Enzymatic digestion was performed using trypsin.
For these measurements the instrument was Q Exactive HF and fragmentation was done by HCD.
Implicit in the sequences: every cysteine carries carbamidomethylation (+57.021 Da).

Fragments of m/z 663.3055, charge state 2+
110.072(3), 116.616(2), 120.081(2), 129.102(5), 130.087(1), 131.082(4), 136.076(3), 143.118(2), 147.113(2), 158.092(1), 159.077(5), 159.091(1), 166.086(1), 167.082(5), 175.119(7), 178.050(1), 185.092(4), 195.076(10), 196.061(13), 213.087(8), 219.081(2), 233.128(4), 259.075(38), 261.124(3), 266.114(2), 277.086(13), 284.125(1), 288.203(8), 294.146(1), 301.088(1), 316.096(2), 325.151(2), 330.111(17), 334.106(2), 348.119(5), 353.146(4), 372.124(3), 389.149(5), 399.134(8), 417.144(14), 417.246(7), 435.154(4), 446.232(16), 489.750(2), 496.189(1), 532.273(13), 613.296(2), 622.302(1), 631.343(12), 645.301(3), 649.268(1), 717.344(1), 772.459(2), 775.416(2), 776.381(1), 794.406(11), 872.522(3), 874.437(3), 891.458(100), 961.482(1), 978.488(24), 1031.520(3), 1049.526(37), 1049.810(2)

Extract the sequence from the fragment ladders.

From precursor m/z 663.3055 and charge 2+, the neutral mass comes to 1324.596 Da.

For the y series, read from the C-terminus and start from water plus a proton (19.018):
y1 175.119: +156.101 = R
y2 288.203: +113.084 = L/I
y3 417.246: +129.043 = E
y4 532.273: +115.027 = D
y5 631.343: +99.070 = V
y6 794.406: +163.063 = Y
y7 891.458: +97.052 = P
y8 978.488: +87.030 = S
y9 1049.526: +71.038 = A
Between the last y ion and the whole peptide (MH+): 276.08 = a gap that could be E + M(+15.99)

b ladder, starting at 1.007 for a proton, read from the N-terminus:
b2 277.086: +276.079 = a gap that could be E + M(+15.99)
b3 348.119: +71.033 = A
b4 435.154: +87.035 = S

These steps get as far as <276.079>ASPYVDELR, leaving the gaps open. Read L as L or I.

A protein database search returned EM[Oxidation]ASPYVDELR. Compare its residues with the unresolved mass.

276.079 Da is EM[Oxidation], whose residues add up to 276.078.
Total: 1324.597 Da calculated, 1324.596 Da from the precursor.

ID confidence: 99%
Peak identities: y1 = 175.119; y2 = 288.203; y3 = 417.246; y4 = 532.273; y5 = 631.343; y6 = 794.406; y7 = 891.458; y7²⁺ = 446.232; y8 = 978.488; y8²⁺ = 489.750; y9 = 1049.526; b2 = 277.086; b3 = 348.119; b4 = 435.154; y1-NH3 = 158.092; y7-NH3 = 874.437; y9-H2O = 1031.520; b2-CH4SO = 213.087; b2-H2O = 259.075; b3-CH4SO = 284.125; b3-H2O = 330.111; b4-H2O = 417.144; int(AS-CO) = 131.082; int(AS) = 159.077; int(SP-H2O) = 167.082; int(SP) = 185.092; int(M[Oxidation]A) = 219.081; int(PY-CO) = 233.128; int(PY) = 261.124; int(PYVDEL) = 717.344; immonium Y = 136.076